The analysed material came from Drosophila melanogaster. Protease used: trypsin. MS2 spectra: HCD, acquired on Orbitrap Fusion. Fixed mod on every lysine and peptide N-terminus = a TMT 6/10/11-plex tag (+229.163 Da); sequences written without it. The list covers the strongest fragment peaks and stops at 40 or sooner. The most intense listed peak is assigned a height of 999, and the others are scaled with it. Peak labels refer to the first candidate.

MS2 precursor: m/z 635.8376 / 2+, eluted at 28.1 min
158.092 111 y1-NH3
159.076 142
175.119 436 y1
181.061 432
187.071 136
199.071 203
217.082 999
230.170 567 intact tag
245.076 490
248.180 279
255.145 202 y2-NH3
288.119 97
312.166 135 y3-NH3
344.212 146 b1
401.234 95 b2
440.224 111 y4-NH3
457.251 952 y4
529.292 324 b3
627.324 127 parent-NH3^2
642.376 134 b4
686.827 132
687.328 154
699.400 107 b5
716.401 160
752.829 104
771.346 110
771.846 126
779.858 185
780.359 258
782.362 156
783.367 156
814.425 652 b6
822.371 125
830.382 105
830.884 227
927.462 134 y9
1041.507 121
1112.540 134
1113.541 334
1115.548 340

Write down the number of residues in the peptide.
Residues: 10.

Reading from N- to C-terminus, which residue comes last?
R = arginine.

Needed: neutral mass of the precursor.
Evaluating 2 × (m/z − 1.00728) gives 1269.661 Da.

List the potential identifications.
NGQIGDQGPR
Posterior probability: 99%

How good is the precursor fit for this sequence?
Calculated m/z: 635.8387; error: -1.7 ppm.

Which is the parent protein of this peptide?
Viking, isoform A (vkg, Q9VMV5), residues 1144 to 1153.

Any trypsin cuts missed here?
No missed cleavages.